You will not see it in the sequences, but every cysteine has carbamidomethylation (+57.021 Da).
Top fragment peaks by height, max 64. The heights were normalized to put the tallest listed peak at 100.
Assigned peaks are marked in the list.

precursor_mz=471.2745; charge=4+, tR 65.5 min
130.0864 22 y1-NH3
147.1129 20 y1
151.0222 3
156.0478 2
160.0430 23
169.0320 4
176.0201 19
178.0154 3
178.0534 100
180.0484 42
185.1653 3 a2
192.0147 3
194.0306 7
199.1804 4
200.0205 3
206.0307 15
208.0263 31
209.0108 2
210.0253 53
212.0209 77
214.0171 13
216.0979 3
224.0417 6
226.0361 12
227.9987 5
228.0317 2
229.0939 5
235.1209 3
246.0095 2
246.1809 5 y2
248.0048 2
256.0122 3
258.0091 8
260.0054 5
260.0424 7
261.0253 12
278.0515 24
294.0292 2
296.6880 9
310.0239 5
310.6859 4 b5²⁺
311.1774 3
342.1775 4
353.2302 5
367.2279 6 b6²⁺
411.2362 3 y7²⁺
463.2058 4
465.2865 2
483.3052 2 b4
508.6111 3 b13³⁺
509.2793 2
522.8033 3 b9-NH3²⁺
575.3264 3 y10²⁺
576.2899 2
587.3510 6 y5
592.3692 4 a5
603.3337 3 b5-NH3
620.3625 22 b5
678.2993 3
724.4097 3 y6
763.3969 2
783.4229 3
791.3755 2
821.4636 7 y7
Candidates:
* VLRNHLLTNPHNNIVK - 99%
Formula: C83H140N28O22; Error: -0.4 ppm; Explained intensity: 18%; Protein: Uncharacterized protein (LtaPh_2005600, A0A640KEI6); Location: 234-249; Precursor neutral mass: 1881.069 Da; Order not fixed by the main ion series: V1-N4, L7-N9

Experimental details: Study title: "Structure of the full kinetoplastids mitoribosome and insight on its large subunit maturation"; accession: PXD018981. The study covers Leishmania tarentolae and Trypanosoma cruzi cruzi. Peptides were produced with trypsin as the protease. Measurements were performed with Q Exactive as the instrument.